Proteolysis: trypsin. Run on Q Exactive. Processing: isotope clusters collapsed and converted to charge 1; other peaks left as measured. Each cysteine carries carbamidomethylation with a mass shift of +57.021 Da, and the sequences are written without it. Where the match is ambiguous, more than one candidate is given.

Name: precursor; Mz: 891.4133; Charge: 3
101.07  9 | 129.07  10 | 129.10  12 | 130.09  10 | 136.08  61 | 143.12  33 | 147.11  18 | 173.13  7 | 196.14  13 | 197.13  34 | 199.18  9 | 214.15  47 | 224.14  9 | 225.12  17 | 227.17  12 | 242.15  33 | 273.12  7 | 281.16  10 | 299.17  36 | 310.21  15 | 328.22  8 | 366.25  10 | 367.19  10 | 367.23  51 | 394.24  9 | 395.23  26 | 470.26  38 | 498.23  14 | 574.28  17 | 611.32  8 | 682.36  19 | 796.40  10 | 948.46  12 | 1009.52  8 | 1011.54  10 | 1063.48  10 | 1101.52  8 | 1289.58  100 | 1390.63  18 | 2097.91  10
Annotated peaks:
147.11,y(1) +K
367.19,y(3) +GY
498.23,y(4) +M
611.32,y(5) +L
682.36,y(6) +A
948.46,y(8) +HE
1063.48,y(9) +D
1289.58,y(11) +PE
1390.63,y(12) +T
2097.91,y(19)
242.15,b(2) +QL
299.17,b(3) +G
129.10,y(1)-H2O
130.09,y(1)-NH3
224.14,b(2)-H2O
225.12,b(2)-NH3
281.16,b(3)-H2O
394.24,b(4)-H2O
395.23,b(4)-NH3
1101.52,b(11)-H2O
101.07,a(1)
214.15,a(2)
273.12,int. SGQ
136.08,immonium Y
Top candidate: QLGIYSASGQNYTPEDHEALMGYK (99%)
Modifications: none
Intensity explained: 64%
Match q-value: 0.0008